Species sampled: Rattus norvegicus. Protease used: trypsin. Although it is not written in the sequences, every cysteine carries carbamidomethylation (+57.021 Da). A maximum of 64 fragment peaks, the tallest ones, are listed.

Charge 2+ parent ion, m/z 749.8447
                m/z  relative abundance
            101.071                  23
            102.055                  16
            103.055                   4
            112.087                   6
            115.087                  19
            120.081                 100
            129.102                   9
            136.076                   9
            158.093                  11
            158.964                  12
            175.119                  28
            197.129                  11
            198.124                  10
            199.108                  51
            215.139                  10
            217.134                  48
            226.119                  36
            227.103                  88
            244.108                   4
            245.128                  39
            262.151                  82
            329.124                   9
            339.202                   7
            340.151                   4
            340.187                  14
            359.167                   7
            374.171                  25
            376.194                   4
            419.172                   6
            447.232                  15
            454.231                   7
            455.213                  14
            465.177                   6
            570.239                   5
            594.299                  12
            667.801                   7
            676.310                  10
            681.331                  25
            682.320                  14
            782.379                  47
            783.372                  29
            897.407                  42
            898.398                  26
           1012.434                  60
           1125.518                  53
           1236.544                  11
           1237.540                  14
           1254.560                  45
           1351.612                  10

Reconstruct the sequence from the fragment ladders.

Converting the precursor at m/z 749.8447 (2+) to neutral mass gives 1497.675 Da.

y series read C-terminus first; origin at water plus a proton (19.018):
y1 175.119: +156.101 = R
y2 262.151: +87.032 = S
y3 376.194: +114.043 = N
y4 447.232: +71.038 = A
y5 594.299: +147.067 = F
y6 681.331: +87.032 = S
y7 782.379: +101.048 = T
y8 897.407: +115.028 = D
y9 1012.434: +115.027 = D
y10 1125.518: +113.084 = L/I
y11 1254.560: +129.042 = maybe E
y12 1351.612: +97.052 = P
MH+ minus the last y ion: 147.07 = F

We read the b series from the N-terminus, starting from a proton (1.007):
b2 245.128: +244.121 = a gap that could be F + P, or L/I + M
b3 374.171: +129.043 = maybe E
b(n) 1237.540: +863.369 = a gap that this step does not resolve
Subtract the last b ion from the whole peptide (MH+, less water): 243.13 = a gap that could be D + K, or R + S

The steps fix FP[129.043]LDDTSFANSR, where a mass stands for residues that they leave open. Each L may be isoleucine.

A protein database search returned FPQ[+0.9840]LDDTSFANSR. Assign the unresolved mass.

Q[+0.9840] weighs 129.043, for the gap of 129.043.
Whole peptide: calculated 1497.674 Da, measured 1497.675.

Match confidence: near certain, 99%
What each peak is: 120.081 Imm-F, 227.103 internal-PQ[+0.9840], 262.151 y2, 1012.434 y9, 1125.518 y10, 199.108 internal-PQ[+0.9840]-CO, 217.134 a2, 782.379 y7, 1254.560 y11, 897.407 y8, 245.128 b2, 175.119 y1, 681.331 y6, 374.171 b3, 447.232 y4, 1237.540 b11, 340.187 internal-PQ[+0.9840]L, 455.213 internal-PQ[+0.9840]LD, 594.299 y5, 158.093 y1-NH3, 1236.544 y11-H2O, 676.310 y12++, 1351.612 y12, 359.167 y3-NH3, 667.801 y12-NH3++, 112.087 Imm-R-NH3, 570.239 internal-PQ[+0.9840]LDD, 376.194 y3